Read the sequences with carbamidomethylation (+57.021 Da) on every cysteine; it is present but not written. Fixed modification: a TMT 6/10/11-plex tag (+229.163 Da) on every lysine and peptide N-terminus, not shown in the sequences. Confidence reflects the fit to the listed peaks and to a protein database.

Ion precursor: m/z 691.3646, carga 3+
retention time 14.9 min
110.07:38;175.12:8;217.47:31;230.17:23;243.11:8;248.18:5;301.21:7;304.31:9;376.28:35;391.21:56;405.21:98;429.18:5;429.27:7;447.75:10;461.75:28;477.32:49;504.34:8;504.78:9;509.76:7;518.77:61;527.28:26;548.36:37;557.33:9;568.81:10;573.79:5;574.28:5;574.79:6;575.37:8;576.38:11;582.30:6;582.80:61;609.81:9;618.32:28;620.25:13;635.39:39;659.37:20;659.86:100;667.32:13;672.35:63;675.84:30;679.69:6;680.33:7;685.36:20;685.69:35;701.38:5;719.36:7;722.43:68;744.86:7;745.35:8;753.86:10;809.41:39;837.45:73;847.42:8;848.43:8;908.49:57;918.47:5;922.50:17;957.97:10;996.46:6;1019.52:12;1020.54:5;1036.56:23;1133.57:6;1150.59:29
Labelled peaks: 110.07 is imm. H | 230.17 is intact tag | 243.11 is int NQ | 301.21 is b1 | 376.28 is y1 | 405.21 is b5++ | 429.27 is b2 | 461.75 is b6++ | 477.32 is y2 | 509.76 is b7-H2O++ | 518.77 is b7++ | 548.36 is y3 | 557.33 is b3 | 574.28 is b8-NH3++ | 582.80 is b8++ | 609.81 is b9-NH3++ | 618.32 is b9++ | 635.39 is y4 | 667.32 is b10-NH3++ | 672.35 is b4 | 675.84 is b10++ | 685.36 is precursor-H2O+++ | 685.69 is precursor-NH3+++ | 719.36 is b11++ | 722.43 is y5 | 753.86 is b12-H2O++ | 809.41 is b5 | 837.45 is y6 | 908.49 is y7 | 922.50 is b6 | 1133.57 is y9-NH3 | 1150.59 is y9
Candidate peptides:
- AQQDHLNQADSSATK: 99%
Elemental formula: C80[13C]8H144N24[15N]2O31 | Calculated mass: 2071.0700 Da | Error: +1.0 ppm | Share of listed intensity explained: 69% | Backbone bonds with an ion: 14 of 14 | Measured neutral mass: 2071.072 Da | Stretches of unproven order: none

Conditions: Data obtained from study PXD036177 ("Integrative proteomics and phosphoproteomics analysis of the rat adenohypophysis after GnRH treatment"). Origin (species): Rattus norvegicus. The sample: material: adenohypophysis; multiplexed conditions: negative control and GnRH (gonadorelin) treated. Proteolysis was carried out with trypsin. Acquired on Q Exactive HF with HCD.